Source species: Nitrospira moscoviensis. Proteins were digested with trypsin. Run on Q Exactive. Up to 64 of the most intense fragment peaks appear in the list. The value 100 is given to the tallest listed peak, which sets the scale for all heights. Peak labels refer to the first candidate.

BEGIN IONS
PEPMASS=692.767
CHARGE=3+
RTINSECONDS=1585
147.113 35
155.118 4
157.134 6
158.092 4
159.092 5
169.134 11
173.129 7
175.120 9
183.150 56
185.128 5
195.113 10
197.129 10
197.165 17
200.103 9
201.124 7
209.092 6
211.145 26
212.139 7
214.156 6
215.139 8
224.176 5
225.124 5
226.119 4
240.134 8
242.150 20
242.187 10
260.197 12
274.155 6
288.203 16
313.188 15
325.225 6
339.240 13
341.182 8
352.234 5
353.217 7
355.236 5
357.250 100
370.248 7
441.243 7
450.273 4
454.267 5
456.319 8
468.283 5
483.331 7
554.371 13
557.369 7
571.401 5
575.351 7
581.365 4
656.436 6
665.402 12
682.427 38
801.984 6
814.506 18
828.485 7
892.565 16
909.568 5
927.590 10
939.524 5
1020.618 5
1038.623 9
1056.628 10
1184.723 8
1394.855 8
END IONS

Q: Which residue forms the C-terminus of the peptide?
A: Lysine, written K.

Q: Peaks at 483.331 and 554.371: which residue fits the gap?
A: Peak-to-peak difference 71.040; matches alanine (A), residue mass 71.037.

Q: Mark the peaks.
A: y1 = 147.113, int. LA-CO = 157.134, int. VP-CO = 169.134, int. TV-CO = 173.129, int. PI-CO = 183.150, int. LA = 185.128, int. VP = 197.129, int. AQ = 200.103, int. TV = 201.124, int. PI = 211.145, int. IQ-CO = 214.156, b2-H2O = 224.176, int. QP = 226.119, int. IQ = 242.150, b2 = 242.187, y2 = 260.197, int. QLA = 313.188, y3-H2O = 339.240, b3-H2O = 352.234, b3-NH3 = 353.217, int. IQL = 355.236, y3 = 357.250, b3 = 370.248, y4 = 456.319, int. PIKE = 468.283, b4 = 483.331, b5 = 554.371, y5 = 557.369, b10++ = 575.351, int. PIKEL = 581.365, y6 = 656.436, b6-NH3 = 665.402, b6 = 682.427, b15-H2O++ = 801.984, y8 = 814.506, b8 = 892.565, y9 = 927.590, y10-H2O = 1038.623, y10 = 1056.628, y11 = 1184.723, y13 = 1394.855

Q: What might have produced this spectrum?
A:
1. KIQLAQPIKELGTVTVPIK - 99%

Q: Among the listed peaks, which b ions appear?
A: b2, b3, b4, b5, b6, b8 and b10.